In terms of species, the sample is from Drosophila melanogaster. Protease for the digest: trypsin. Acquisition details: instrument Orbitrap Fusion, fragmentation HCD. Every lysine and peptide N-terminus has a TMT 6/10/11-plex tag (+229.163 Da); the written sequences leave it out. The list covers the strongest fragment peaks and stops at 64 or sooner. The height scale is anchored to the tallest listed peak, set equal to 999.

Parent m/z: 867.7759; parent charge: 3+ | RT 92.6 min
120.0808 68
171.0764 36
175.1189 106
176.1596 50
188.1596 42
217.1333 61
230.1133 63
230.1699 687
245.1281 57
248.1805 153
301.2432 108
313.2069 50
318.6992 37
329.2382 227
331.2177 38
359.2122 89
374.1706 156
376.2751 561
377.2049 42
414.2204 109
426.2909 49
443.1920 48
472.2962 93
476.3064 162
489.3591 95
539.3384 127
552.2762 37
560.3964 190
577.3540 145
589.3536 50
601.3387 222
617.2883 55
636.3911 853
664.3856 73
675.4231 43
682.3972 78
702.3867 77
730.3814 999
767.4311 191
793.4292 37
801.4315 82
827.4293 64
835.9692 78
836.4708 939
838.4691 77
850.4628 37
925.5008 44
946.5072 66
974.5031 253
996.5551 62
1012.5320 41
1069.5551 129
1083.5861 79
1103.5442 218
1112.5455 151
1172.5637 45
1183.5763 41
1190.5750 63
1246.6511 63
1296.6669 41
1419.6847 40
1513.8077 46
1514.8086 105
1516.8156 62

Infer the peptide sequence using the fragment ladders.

The precursor, m/z 867.7759 with charge state 3+, has neutral mass 2600.306 Da.

Stepping through the y ions from the C-terminus, beginning from water plus a proton (19.018):
y1 376.2751: +357.2573 = K(+229.16)
y2 539.3384: +163.0633 = Y
y3 636.3911: +97.0527 = P
y4 767.4311: +131.0400 = M
y5 838.4691: +71.0380 = A
y6 925.5008: +87.0317 = S
y7 1012.5320: +87.0312 = S
y8 1069.5551: +57.0231 = G
Remaining mass between the last y ion and MH+: 1531.76 = a gap, not read here

b-ion series, N-terminus onward, starting at 1.007 (a proton):
b1 359.2122: +358.2049 = E with the terminal +229.16
b2 472.2962: +113.0840 = L/I
b3 601.3387: +129.0425 = E
b4 730.3814: +129.0427 = E
b5 827.4293: +97.0479 = P
b6 974.5031: +147.0738 = F
b7 1103.5442: +129.0411 = E
b8 1190.5750: +87.0308 = S
b10 1419.6847: +229.1097 = a gap consistent with Q + T

b 1419.6847 plus y 1069.5551 differs from the neutral mass plus two protons by 113.08 = L/I

Together the steps give ELEEPFES(229.1097 Da)LGSSAMPYK, with each open stretch written as its mass. Leu and Ile weigh the same, so both are written L.

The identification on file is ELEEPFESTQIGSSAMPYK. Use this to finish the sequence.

229.1097: TQ, 229.106 by calculation
Its calculated mass is 2600.309 Da, and the precursor gives 2600.306.

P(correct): 99%
Explained peaks: b4+ at 730.3814, y3+ at 636.3911, tag ion at 230.1699, y1+ at 376.2751, b6+ at 974.5031, b3+ at 601.3387, b7+ at 1103.5442, y4+ at 767.4311, internal EPF at 374.1706, y8+ at 1069.5551, y2+ at 539.3384, b2+ at 472.2962, b1+ at 359.2122, y5+ at 838.4691, a4+ at 702.3867, immonium F at 120.0808, a6+ at 946.5072, b5+ at 827.4293, internal TQ at 230.1133, b8+ at 1190.5750, internal PF-CO at 217.1333, internal PF at 245.1281, b8-H2O+ at 1172.5637, y6+ at 925.5008, y7+ at 1012.5320, b10+ at 1419.6847, a1+ at 331.2177, y3++ at 318.6992
Likely co-fragmented peptide: M[Oxidation]LYSSSFDALK [z=2] - y2+ at 489.3591, y3+ at 560.3964, y4+ at 675.4231, y7+ at 996.5551, y8+ at 1083.5861, y9+ at 1246.6511